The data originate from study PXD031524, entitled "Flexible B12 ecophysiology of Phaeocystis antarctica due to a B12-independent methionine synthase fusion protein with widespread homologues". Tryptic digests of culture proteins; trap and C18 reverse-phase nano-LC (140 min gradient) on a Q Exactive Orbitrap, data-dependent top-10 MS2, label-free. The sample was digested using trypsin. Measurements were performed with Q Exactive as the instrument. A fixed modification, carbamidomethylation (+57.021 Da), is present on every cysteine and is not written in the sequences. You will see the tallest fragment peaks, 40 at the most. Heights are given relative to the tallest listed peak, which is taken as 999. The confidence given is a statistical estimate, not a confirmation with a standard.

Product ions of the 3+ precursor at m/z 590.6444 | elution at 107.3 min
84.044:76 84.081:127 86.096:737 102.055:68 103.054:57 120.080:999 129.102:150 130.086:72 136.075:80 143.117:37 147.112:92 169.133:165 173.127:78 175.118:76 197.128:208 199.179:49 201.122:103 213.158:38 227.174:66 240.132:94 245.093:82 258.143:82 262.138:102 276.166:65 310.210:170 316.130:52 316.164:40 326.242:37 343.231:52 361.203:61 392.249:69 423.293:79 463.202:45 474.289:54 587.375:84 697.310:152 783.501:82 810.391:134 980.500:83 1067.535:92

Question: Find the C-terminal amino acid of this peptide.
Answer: K = lysine.

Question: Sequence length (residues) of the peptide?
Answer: Number of residues: 15.

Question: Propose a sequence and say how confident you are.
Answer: M[Oxidation]PAFFETFPVILVDK
P(correct): 99%

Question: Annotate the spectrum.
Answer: 84.04 is imm E-H2O; 84.08 is imm K-NH3; 86.10 is imm L/I; 102.06 is imm E; 120.08 is imm F; 129.10 is y1-H2O; 130.09 is y1-NH3; 147.11 is y1; 169.13 is internal PV-CO; 197.13 is internal PV; 199.18 is internal IL-CO; 213.16 is internal VI; 227.17 is internal IL; 245.09 is b2; 262.14 is y2; 310.21 is internal PVI; 316.13 is b3; 316.16 is internal PAF; 326.24 is internal VIL; 361.20 is y3; 392.25 is y7^2; 423.29 is internal PVIL; 463.20 is b4; 474.29 is y4; 587.38 is y5; 783.50 is y7

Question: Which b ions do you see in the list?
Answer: b2, b3 and b4.